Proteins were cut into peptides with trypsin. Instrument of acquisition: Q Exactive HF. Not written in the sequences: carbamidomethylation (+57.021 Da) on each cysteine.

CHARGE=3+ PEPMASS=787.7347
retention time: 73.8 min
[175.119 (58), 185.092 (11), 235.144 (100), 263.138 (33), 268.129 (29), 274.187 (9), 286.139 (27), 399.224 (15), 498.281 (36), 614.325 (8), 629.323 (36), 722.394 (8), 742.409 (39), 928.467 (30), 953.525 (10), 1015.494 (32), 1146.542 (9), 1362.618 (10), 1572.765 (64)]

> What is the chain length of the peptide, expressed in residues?
Number of residues: 21.

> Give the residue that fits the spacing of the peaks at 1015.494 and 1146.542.
Observed 131.048, residue mass 131.040, matched to methionine (M).

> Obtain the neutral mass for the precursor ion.
A neutral mass of 2360.182 Da follows from (m/z − 1.00728) × 3.

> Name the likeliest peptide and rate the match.
VYPSTLKPISEMSGELMSHVR
Reliability: 99%

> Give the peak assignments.
175.12 [y1]; 185.09 [internal PS]; 235.14 [a2]; 263.14 [b2]; 268.13 [internal PST-H2O]; 274.19 [y2]; 286.14 [internal PST]; 399.22 [internal PSTL]; 498.28 [y4]; 629.32 [y5]; 742.41 [y6]; 928.47 [y8]; 1015.49 [y9]; 1146.54 [y10]; 1362.62 [y12]; 1572.77 [y14]

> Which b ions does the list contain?
b2.